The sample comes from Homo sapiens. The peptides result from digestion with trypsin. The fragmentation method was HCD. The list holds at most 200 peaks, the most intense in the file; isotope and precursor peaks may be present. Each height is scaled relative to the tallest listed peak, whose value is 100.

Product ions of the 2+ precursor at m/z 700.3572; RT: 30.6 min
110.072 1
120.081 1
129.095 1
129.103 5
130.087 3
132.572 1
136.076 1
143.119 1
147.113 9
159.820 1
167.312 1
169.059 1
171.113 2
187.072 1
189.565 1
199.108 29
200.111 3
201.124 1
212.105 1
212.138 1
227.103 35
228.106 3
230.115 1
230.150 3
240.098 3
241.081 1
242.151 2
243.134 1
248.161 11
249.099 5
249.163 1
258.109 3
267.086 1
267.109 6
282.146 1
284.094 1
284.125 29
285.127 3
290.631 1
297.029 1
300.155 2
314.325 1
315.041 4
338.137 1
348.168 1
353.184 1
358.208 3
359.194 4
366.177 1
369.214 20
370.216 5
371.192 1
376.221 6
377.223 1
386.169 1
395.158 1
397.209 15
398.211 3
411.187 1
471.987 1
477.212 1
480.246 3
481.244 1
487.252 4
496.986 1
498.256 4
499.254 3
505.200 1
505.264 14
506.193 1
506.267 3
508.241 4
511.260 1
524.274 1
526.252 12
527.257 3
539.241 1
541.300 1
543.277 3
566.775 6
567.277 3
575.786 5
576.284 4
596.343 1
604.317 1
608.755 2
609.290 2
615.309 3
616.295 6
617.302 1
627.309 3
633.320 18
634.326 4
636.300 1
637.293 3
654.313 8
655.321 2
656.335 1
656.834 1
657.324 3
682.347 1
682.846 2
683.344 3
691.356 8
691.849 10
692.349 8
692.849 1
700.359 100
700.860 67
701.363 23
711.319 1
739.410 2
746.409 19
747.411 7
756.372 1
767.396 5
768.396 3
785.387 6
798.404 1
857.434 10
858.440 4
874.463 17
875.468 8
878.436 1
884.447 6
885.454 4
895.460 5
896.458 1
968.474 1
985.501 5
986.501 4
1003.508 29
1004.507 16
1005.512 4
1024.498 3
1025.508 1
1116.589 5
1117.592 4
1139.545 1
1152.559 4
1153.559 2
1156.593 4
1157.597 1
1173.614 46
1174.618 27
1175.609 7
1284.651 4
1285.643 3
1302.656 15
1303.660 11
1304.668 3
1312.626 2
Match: PEGLEQLQEQTK
Chance of being right: 99%
Observed mass: 1398.700 Da
Order not shown by the fragments: none
Ions assigned: precursor^2+ (700.359), precursor^2+ iso1 (700.860), y(10) (1173.614), b(2) (227.103), b(3) (284.125), y(8) (1003.508), a(2) (199.108), y(10) iso1 (1174.618), precursor^2+ iso2 (701.363), a(4) (369.214), y(6) (746.409), y(5) (633.320), y(7) (874.463), y(8) iso1 (1004.507), b(4) (397.209), y(11) (1302.656), y(4) (505.264), b(5) (526.252), y(11) iso1 (1303.660), y(2) (248.161), precursor-NH3^2+ (691.849), y(7)-NH3 (857.434), y(1) (147.113), y(7) iso1 (875.468), precursor-H2O^2+ (691.356), b(6) (654.313), precursor-NH3^2+ iso1 (692.349), y(6) iso1 (747.411), y(5)-NH3 (616.295), y(3) (376.221), y(1)-H2O (129.103), y(8)-H2O (985.501), b(8) (895.460), a(4) iso1 (370.216), y(9) (1116.589), b(7) (767.396), y(3)-NH3 (359.194), y(4)-H2O (487.252), y(11)-H2O (1284.651), y(8)-H2O iso1 (986.501), y(5) iso1 (634.326), a(5) (498.256), y(10)-NH3 (1156.593), b(5)-H2O (508.241), y(7)-NH3 iso1 (858.440), b(10) (1152.559), y(8) iso2 (1005.512), y(9) iso1 (1117.592), b(4) iso1 (398.211), int. EQ (258.109), a(2) iso1 (200.111), b(5) iso1 (527.257), y(1)-NH3 (130.087), y(4) iso1 (506.267), int. EQLQ (499.254), y(11) iso2 (1304.668), y(3)-H2O (358.208), b(7) iso1 (768.396), b(3) iso1 (285.127), b(9) (1024.498), y(2)-H2O (230.150), y(5)-H2O (615.309), b(2) iso1 (228.106), int. EQ-H2O (240.098), b(6) iso1 (655.321), int. GL (171.113), int. QL (242.151), b(10) iso1 (1153.559), int. EGL (300.155), b(8) iso1 (896.458), b(6)-H2O (636.300), precursor-NH3^2+ iso2 (692.849), b(9) iso1 (1025.508), int. LEQ (371.192), b(8)-NH3 (878.436), int. LEQ-H2O (353.184), int. QEQ (386.169), y(10)-NH3 iso1 (1157.597), int. GL-CO (143.119), y(5)-NH3 iso1 (617.302), int. QT-H2O (212.105), int. EG (187.072), int. QT (230.115), y(3) iso1 (377.223), int. EGL-H2O (282.146), y(2) iso1 (249.163), int. LE (243.134), int. EG-H2O (169.059)